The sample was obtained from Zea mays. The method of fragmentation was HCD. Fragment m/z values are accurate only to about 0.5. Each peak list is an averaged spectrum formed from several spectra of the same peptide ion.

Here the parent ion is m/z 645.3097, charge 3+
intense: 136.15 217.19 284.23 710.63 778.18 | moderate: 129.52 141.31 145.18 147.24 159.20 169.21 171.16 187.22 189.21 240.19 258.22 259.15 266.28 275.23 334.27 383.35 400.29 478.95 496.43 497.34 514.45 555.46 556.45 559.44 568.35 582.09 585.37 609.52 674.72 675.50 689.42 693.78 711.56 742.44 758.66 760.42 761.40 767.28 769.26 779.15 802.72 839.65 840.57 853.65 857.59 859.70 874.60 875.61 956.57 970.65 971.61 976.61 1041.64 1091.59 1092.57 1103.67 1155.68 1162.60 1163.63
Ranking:
1. TDYPAAC(cam)NAMETLLVHK 0.99
PTMs: carbamidomethylation on C7
Calculated mass: 1932.9074 Da
Intensity explained: 45%
Residues whose order the peaks leave open: T1-D2, P4-C7
Interpreted peaks: 136.15 is imm. Y, 147.24 is y1, 189.21 is a2, 217.19 is b2, 266.28 is y2-H2O, 284.23 is y2, 383.35 is y3, 496.43 is y4, 609.52 is y5, 710.63 is y6, 711.56 is y6 iso1, 778.18 is y14^2+, 839.65 is y7, 840.57 is y7 iso1, 859.70 is y15^2+, 970.65 is y8, 971.61 is y8 iso1, 1041.64 is y9, 1155.68 is y10